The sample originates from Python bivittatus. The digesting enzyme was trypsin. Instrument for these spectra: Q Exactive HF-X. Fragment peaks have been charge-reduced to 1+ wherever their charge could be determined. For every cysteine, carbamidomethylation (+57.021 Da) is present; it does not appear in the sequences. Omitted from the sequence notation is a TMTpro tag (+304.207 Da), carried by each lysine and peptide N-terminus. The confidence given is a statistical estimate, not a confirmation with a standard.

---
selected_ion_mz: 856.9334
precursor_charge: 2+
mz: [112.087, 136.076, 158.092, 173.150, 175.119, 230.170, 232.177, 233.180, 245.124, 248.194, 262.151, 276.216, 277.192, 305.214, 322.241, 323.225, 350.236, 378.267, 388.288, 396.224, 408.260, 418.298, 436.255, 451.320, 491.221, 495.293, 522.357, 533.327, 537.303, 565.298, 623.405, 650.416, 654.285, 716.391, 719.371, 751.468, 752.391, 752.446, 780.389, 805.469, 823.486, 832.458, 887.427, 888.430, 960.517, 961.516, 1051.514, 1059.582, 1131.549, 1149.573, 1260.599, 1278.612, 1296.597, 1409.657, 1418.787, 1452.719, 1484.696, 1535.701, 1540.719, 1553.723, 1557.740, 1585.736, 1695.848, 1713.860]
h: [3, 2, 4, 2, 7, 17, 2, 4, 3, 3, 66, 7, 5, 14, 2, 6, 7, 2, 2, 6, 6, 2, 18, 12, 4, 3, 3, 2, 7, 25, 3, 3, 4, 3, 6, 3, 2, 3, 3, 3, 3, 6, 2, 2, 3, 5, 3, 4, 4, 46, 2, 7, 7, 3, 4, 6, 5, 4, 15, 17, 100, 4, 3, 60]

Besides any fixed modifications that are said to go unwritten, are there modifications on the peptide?
No, none to report.

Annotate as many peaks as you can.
y1+ +R	175.12
y2+ +S	262.15
y5+ +GGD	491.22
y6+ +Y	654.29
y10+	1051.51
b1+ +M	436.26
b2+ +E	565.30
b4+ +PG	719.37
b5+ +L	832.46
b6+ +Q	960.52
b7+ +V	1059.58
y1-NH3+	158.09
y2-NH3+	245.12
y11-NH3+	1131.55
a1+	408.26
a2+	537.30
int. PGLQ	396.22
int. PGLQV	495.29
immonium R-NH3	112.09
immonium Y	136.08
cleaved tag	305.21

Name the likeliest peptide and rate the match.
MEPGLQVYGGDSR
Conf.: 0.99
Close rivals: -

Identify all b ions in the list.
b1, b2, b4, b5, b6 and b7.

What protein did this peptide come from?
Hydroxyacylglutathione hydrolase, mitochondrial (HAGH, A0A9F5MRM4), residues 69 to 81.

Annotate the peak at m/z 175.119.
The m/z 175.119 peak is y1+, meaning the last residue (R), charge 1+.